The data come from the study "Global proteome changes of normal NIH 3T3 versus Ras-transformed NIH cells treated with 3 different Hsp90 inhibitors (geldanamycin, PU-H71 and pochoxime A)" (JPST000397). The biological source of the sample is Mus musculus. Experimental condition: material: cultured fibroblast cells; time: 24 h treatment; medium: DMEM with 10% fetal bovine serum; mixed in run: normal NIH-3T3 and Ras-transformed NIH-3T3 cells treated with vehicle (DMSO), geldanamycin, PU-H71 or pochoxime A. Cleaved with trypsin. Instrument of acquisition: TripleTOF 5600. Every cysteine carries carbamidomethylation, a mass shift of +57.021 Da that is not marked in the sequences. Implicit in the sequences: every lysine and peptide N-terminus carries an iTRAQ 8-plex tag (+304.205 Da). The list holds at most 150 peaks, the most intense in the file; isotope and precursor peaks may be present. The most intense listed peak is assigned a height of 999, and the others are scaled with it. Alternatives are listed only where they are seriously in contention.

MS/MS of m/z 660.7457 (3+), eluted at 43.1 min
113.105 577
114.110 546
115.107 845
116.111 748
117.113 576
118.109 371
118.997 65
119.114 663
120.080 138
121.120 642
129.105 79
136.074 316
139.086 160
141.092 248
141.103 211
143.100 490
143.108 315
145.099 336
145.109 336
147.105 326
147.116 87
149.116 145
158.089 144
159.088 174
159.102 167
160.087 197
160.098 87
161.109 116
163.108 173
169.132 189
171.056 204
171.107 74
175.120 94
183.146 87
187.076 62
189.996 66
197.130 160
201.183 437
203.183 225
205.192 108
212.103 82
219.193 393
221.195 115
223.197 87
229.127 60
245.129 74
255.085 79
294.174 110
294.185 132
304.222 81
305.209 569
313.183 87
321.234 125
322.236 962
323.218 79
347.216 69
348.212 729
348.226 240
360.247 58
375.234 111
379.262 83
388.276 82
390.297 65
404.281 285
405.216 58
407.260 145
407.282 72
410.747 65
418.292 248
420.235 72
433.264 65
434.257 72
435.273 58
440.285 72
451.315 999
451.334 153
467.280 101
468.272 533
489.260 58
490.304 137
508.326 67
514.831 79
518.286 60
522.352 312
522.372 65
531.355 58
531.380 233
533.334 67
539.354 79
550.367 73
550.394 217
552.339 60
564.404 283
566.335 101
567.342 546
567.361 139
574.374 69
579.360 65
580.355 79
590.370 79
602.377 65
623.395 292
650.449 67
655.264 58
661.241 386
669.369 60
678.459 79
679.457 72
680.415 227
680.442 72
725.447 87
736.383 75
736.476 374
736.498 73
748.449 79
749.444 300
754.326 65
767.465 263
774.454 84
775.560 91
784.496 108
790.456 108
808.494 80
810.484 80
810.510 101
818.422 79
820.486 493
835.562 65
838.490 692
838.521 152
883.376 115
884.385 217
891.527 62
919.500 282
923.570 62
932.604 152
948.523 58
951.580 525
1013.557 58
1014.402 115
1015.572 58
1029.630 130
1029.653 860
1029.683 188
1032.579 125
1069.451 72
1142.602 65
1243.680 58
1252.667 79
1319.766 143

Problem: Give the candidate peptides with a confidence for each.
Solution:
1. YVISAIPPVLTAK 99%

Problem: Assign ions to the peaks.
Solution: 113.105 [tag reporter]; 114.110 [tag reporter]; 115.107 [tag reporter]; 116.111 [tag reporter]; 117.113 [tag reporter]; 118.109 [tag reporter]; 119.114 [tag reporter]; 121.120 [tag reporter]; 136.074 [imm(Y)]; 305.209 [whole tag]; 407.260 [int. IPPV]; 440.285 [a1]; 451.315 [y1]; 468.272 [b1]; 522.352 [y2]; 539.354 [a2]; 567.342 [b2]; 623.395 [y3]; 680.415 [b3]; 736.476 [y4]; 749.444 [b4-H2O]; 767.465 [b4]; 820.486 [b5-H2O]; 835.562 [y5]; 838.490 [b5]; 932.604 [y6]; 951.580 [b6]; 1029.653 [y7]

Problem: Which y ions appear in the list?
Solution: y1, y2, y3, y4, y5, y6 and y7.

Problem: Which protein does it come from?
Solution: Amine oxidase [flavin-containing] A (Maoa, Q64133), residues 268 to 280.

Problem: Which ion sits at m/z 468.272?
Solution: The signal at m/z 468.272 corresponds to b1, namely the first residue (Y), charge 1+.

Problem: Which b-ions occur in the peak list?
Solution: b1, b2, b3, b4, b5 and b6.